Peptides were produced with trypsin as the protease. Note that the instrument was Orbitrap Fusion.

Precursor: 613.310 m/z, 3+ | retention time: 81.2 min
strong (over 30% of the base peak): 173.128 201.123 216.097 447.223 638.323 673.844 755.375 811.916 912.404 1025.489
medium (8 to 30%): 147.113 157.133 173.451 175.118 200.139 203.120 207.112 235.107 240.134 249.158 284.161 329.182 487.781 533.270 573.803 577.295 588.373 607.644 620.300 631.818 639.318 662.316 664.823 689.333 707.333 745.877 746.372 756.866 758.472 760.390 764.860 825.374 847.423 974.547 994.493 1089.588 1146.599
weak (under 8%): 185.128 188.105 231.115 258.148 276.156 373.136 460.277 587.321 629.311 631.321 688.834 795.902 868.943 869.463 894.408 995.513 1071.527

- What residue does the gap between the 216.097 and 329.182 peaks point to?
  Delta = 113.085; match: leucine or isoleucine (L/I) (residue mass 113.084).

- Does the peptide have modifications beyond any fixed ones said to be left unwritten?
  No modification to report.

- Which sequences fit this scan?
  TNLYAEGDSEGIKALEK [high]

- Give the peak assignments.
  216.097 → b2
673.844 → y13++
755.375 → y14++
811.916 → y15++
638.323 → y12++
573.803 → y11++
329.182 → b3
1146.599 → y11
974.547 → y9
746.372 → y14-H2O++
758.472 → y7
147.113 → y1
487.781 → y9++
235.107 → internal-YA
588.373 → y5
207.112 → internal-YA-CO
157.133 → internal-AL-CO
1089.588 → y10
607.644 → precursor-NH3+++
200.139 → internal-KA
629.311 → y12-H2O++
460.277 → y4
373.136 → internal-AEGD
868.943 → y16++
276.156 → y2
185.128 → internal-AL
258.148 → y2-H2O
188.105 → a2

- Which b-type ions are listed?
  b2 and b3.